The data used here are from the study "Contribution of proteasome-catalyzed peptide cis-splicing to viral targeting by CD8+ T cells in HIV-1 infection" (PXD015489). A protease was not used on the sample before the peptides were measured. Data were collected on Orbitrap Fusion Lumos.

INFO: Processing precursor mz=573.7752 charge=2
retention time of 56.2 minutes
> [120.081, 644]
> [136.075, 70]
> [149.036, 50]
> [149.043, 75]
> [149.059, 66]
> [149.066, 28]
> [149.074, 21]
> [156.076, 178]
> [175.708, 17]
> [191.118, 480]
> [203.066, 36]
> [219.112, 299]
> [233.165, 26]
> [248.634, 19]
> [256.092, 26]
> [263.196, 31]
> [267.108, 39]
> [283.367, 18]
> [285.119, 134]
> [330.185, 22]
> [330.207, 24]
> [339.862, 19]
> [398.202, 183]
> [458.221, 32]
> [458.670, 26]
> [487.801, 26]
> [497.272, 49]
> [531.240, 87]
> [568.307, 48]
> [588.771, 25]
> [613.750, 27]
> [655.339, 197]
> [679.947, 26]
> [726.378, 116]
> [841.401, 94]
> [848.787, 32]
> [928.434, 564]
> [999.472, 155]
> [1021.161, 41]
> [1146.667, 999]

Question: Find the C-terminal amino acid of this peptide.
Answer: H (histidine).

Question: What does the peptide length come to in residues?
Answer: It has 11 residues.

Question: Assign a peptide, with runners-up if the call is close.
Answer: FASDASAVIEH
Conf.: firm

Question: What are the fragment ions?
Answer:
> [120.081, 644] [imm. F]
> [136.075, 70] [?]
> [149.036, 50] [?]
> [149.043, 75] [?]
> [149.059, 66] [?]
> [149.066, 28] [?]
> [149.074, 21] [?]
> [156.076, 178] [y1]
> [175.708, 17] [?]
> [191.118, 480] [a2]
> [203.066, 36] [int SD]
> [219.112, 299] [b2]
> [233.165, 26] [?]
> [248.634, 19] [?]
> [256.092, 26] [?]
> [263.196, 31] [?]
> [267.108, 39] [y2-H2O]
> [283.367, 18] [?]
> [285.119, 134] [y2]
> [330.185, 22] [?]
> [330.207, 24] [?]
> [339.862, 19] [?]
> [398.202, 183] [y3]
> [458.221, 32] [?]
> [458.670, 26] [?]
> [487.801, 26] [?]
> [497.272, 49] [y4]
> [531.240, 87] [?]
> [568.307, 48] [y5]
> [588.771, 25] [?]
> [613.750, 27] [?]
> [655.339, 197] [y6]
> [679.947, 26] [?]
> [726.378, 116] [y7]
> [841.401, 94] [y8]
> [848.787, 32] [?]
> [928.434, 564] [y9]
> [999.472, 155] [y10]
> [1021.161, 41] [?]
> [1146.667, 999] [?]

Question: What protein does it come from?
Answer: Glutamine--fructose-6-phosphate aminotransferase [isomerizing] 1 (GFPT1, Q06210), residues 277 to 287.